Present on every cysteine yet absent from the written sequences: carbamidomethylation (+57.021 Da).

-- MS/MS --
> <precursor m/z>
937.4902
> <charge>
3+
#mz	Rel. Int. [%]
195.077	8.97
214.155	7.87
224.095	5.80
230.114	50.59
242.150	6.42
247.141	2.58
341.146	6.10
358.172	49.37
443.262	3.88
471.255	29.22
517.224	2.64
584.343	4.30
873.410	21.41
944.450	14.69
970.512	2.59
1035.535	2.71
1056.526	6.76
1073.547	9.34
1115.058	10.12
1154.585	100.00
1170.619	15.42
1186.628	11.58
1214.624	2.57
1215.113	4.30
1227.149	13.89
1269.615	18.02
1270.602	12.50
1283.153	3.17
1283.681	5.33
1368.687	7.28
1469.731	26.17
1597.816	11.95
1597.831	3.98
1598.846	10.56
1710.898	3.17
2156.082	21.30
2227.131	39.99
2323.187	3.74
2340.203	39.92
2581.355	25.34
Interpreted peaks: 214.155 -> internal-QI-CO; 230.114 -> b2; 242.150 -> internal-QI; 341.146 -> b3-NH3; 358.172 -> b3; 443.262 -> a4; 471.255 -> b4; 584.343 -> b5; 873.410 -> y7; 944.450 -> y8; 970.512 -> y18++; 1154.585 -> y10; 1170.619 -> y22++; 1227.149 -> y23++; 1269.615 -> y11; 1368.687 -> y12; 1469.731 -> y13; 1597.816 -> y14; 1710.898 -> y15; 2156.082 -> y20; 2227.131 -> y21; 2323.187 -> y22-NH3; 2340.203 -> y22; 2581.355 -> y24
Matches:
* TQQIIASETGAIKTVDPLAGSYYVER 99%
Formula: C124H200N32O42
Calculated mass: 2809.4498 Da
Mass error: -0.4 ppm
Explained intensity: 84%
Bond coverage: 14 of 25
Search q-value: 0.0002
Protein match: Methylmalonyl-CoA mutase, large subunit (mut, A0A060HUM7)
Residues: 363-388
Organism: Nitrososphaera viennensis
Precursor neutral mass: 2809.449 Da
Order taken from the database: T1-Q2, S7-E8, T9-A11, P17-L18, G20-R26

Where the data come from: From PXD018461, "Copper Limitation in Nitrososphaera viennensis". The biological material was derived from Nitrososphaera viennensis EN76. Experimental condition: strain: EN76; material: cells; treatment: copper limitation (TETA chelator); time: 13 days; extract: TRIzol protein extract. The sample was digested using trypsin. MS/MS acquired on Q Exactive Plus. The software merged each recognised isotope cluster into one peak at charge 1.